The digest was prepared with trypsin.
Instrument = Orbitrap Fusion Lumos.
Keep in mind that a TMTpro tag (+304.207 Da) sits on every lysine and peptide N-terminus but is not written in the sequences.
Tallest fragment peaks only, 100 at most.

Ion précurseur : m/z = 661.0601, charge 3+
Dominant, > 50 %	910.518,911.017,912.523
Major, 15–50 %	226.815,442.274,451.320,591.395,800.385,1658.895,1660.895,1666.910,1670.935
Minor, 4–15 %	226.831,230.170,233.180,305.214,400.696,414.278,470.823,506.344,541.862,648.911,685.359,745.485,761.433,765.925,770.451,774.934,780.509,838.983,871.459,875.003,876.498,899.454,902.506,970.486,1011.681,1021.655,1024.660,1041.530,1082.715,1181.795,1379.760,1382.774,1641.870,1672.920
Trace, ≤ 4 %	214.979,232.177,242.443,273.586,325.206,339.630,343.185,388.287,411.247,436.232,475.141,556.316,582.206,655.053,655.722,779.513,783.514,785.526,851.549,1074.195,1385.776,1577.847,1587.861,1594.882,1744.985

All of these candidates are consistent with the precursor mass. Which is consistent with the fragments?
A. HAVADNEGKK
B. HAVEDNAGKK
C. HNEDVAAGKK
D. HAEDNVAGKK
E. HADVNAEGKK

Option C.

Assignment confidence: very high
Fragment ions:
  305.214 whole tag
  343.185 b3^2+
  400.696 b4^2+
  414.278 a1
  442.274 b1
  451.320 y1
  470.823 y3^2+
  506.344 y4^2+
  541.862 y5^2+
  556.316 b2
  591.395 y6^2+
  648.911 y7^2+
  655.053 precursor-H2O^3+
  685.359 b3
  765.925 b9^2+
  770.451 y9^2+
  800.385 b4
  871.459 a5
  899.454 b5
  970.486 b6
  1011.681 y4
  1041.530 b7
  1082.715 y5
  1181.795 y6